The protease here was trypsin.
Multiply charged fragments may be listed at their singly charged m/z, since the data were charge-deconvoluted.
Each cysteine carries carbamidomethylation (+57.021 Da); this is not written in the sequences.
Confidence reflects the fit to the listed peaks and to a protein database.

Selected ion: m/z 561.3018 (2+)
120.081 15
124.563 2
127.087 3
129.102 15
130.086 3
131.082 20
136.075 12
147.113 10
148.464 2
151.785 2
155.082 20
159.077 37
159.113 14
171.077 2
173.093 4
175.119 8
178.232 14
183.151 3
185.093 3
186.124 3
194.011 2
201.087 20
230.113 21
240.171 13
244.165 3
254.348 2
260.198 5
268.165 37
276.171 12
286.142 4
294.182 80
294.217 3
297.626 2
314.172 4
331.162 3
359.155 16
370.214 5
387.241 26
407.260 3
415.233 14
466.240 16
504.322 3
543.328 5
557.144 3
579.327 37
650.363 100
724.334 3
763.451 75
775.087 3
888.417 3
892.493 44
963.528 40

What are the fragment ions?
y1: 175.119
y3: 466.240
y4: 579.327
y5: 650.363
y6: 763.451
y7: 892.493
y8: 963.528
b2: 159.077
b3: 230.113
b4: 359.155
a2: 131.082
a4: 331.162
int. AE-CO: 173.093
int. AE: 201.087
int. AEI: 314.172
Y immonium: 136.075

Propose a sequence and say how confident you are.
SAAEIALQYR (very strong)

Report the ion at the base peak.
The ion at m/z 650.363 is y5, corresponding to the last 5 residues (ALQYR), charge 1+.

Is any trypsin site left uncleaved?
No.

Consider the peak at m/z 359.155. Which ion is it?
The m/z 359.155 peak is b4, meaning the first 4 residues (SAAE), charge 1+.